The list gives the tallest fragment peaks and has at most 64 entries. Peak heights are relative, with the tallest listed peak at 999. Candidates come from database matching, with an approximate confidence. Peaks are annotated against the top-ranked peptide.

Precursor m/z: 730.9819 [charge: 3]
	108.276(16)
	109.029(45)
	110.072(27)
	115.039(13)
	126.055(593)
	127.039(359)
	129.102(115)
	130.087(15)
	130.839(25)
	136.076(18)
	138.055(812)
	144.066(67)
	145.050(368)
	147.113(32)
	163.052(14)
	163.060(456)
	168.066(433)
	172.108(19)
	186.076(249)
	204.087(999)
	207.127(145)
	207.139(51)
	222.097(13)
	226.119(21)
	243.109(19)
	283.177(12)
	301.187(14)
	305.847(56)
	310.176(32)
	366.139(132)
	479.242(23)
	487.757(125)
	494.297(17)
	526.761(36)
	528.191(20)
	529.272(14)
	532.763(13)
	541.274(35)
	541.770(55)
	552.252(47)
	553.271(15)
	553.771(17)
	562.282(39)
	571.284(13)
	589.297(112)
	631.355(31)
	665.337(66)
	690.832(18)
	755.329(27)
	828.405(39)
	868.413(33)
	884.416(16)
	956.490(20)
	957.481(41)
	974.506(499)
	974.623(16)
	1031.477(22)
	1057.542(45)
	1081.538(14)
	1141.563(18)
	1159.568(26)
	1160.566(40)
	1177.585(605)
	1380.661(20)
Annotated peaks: y(1) +K at 147.11; y(2) +Y at 310.18; y(4) +AI at 494.30; y(5) +H at 631.36; b(2) +NQ at 243.11; b(5) +THA at 552.25; b(6) +I at 665.34; b(7) +Y at 828.41; y(1)-H2O at 129.10; y(1)-NH3 at 130.09; ox HexNAc fragment at 138.06; ox HexNAc fragment at 144.07; ox HexNAc-2H2O at 168.07; ox HexNAc-H2O at 186.08; ox HexNAc at 204.09; ox HexHexNAc at 366.14; Y0++ at 487.76; ox Hex2HexNAc at 528.19; Y1++ at 589.30; Y2++ at 690.83; Y0 at 974.51; Y1 at 1177.59; Y2 at 1380.66; imm H at 110.07; imm Y at 136.08
Proposed peptide: N[+1216.4229]QTHAIYK 0.90
Formula: C89H143N15O48; Calculated mass: 2189.9210 Da; Error: +1.3 ppm; Matched intensity: 62%; Bonds covered: 6 of 7; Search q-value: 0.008; Protein's organism: Homo sapiens; Neutral mass: 2189.924 Da; Residues the ladder does not order: N1-Q2

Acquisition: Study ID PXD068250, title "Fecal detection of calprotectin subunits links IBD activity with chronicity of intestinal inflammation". Sample organism: Homo sapiens. Digestion protease: trypsin. Run on Orbitrap Eclipse, fragmented with HCD.